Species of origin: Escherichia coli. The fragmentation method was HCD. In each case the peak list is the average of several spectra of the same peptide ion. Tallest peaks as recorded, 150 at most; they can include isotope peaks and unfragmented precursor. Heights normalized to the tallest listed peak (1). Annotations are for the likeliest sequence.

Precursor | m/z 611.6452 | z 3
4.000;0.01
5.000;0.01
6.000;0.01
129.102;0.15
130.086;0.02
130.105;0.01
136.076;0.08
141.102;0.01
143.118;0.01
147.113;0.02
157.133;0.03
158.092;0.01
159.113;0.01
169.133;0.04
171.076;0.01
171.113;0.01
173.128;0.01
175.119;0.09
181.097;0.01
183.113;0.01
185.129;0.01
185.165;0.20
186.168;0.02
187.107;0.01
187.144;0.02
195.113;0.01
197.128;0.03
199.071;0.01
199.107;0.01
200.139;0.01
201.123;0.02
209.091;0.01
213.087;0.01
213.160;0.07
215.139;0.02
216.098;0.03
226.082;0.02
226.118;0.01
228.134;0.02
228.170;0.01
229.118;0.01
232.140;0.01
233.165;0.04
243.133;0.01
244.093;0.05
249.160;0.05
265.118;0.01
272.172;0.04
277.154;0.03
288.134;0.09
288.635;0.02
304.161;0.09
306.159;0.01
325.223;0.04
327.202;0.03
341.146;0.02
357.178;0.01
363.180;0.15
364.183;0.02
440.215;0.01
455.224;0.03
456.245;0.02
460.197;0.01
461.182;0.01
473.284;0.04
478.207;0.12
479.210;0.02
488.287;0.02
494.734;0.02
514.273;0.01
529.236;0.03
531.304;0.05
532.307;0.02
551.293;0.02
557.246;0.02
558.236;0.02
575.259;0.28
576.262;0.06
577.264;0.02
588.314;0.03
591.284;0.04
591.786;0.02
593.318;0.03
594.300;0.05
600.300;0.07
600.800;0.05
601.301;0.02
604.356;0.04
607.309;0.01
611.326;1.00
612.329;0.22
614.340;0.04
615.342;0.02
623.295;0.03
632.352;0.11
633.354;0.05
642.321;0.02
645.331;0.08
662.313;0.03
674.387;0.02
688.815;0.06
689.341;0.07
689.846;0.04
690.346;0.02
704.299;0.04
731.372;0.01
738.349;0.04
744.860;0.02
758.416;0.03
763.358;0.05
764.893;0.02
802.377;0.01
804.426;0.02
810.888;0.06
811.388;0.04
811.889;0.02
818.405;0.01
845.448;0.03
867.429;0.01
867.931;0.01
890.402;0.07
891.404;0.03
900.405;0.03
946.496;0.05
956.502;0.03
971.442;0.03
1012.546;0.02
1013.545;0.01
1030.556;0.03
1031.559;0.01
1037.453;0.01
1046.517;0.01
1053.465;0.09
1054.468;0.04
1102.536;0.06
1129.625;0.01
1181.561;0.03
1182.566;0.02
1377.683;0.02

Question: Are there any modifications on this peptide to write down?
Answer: Yes: deamidation on N13.

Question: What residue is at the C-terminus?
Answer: Arginine, i.e. R.

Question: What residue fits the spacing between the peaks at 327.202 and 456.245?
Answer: The two peaks differ by 129.043; this matches glutamate (E), residue mass 129.043.

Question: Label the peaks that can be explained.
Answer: 175.119 (y1), 306.159 (y2), 363.180 (y3), 478.207 (y4), 575.259 (y5), 288.134 (y5++), 704.299 (y6), 890.402 (y8), 1053.465 (y9), 1181.561 (y10), 591.284 (y10++), 1377.683 (y12), 689.341 (y12++), 810.888 (y14++), 867.429 (y15++), 213.160 (b2), 327.202 (b3), 456.245 (b4), 1030.556 (b9), 1129.625 (b10), 158.092 (y1-NH3), 460.197 (y4-H2O), 461.182 (y4-NH3), 558.236 (y5-NH3), 744.860 (y13-H2O++), 802.377 (y14-NH3++), 1012.546 (b9-H2O), 185.165 (a2), 159.113 (int(SV-CO)), 169.133 (int(PV-CO)), 187.107 (int(SV)), 197.128 (int(PV)), 200.139 (int(IN-CO)), 201.123 (int(VE-CO)), 213.087 (int(PN[+0.9840])), 216.098 (int(NE-CO)), 226.082 (int(NE-H2O)), 228.134 (int(IN)), 228.170 (int(VK)), 229.118 (int(VE)), 244.093 (int(NE)), 325.223 (int(PVK)), 341.146 (int(NEP)), 357.178 (int(INE)), 440.215 (int(NEPV)), 479.210 (int(YSVE)), 488.287 (int(PVKY)), 674.387 (int(PVKYSV)), 136.076 (imm. Y), 186.168 (a2 iso1), 288.635 (y5++ iso1), 364.183 (y3 iso1), 576.262 (y5 iso1), 577.264 (y5 iso2), 591.786 (y10++ iso1), 689.846 (y12++ iso1), 690.346 (y12++ iso2), 811.388 (y14++ iso1), 811.889 (y14++ iso2), 867.931 (y15++ iso1), 891.404 (y8 iso1), 1013.545 (b9-H2O iso1), 1031.559 (b9 iso1), 1054.468 (y9 iso1), 1182.566 (y10 iso1)

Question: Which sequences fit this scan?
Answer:
1) VINEPVKYSVEPN[+0.9840]GMR | 99%

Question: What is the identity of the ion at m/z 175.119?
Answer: The peak at m/z 175.119 is y1: the last residue (R), charge 1+.

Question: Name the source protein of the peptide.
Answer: Probable L,D-transpeptidase YnhG (ynhG, P76193), residues 232 to 247.